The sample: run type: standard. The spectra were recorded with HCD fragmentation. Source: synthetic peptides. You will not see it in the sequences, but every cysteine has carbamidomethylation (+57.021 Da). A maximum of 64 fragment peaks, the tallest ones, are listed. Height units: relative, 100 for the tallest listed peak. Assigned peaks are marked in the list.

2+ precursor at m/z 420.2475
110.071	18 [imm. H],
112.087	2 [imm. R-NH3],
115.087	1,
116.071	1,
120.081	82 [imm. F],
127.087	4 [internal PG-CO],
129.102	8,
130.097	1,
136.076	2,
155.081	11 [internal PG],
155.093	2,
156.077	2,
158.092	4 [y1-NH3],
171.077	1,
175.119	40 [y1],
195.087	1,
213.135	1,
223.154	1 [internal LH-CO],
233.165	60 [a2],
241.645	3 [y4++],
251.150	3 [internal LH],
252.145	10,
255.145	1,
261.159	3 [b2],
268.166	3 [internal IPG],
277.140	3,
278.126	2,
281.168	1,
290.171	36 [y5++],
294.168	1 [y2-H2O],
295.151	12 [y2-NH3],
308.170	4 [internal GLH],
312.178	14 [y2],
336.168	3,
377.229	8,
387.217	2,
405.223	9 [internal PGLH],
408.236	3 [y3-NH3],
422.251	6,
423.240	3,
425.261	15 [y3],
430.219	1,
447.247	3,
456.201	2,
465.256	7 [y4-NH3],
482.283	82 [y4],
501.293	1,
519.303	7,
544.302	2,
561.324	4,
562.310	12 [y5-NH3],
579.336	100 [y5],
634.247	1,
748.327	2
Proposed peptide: FIPGLHR [0.99]
Calculated monoisotopic mass: 838.4814 Da
Mass error: -1.1 ppm
Share of listed intensity explained: 86%
Cleavages seen: 5 of 6
Order not fixed by the main ion series: F1-I2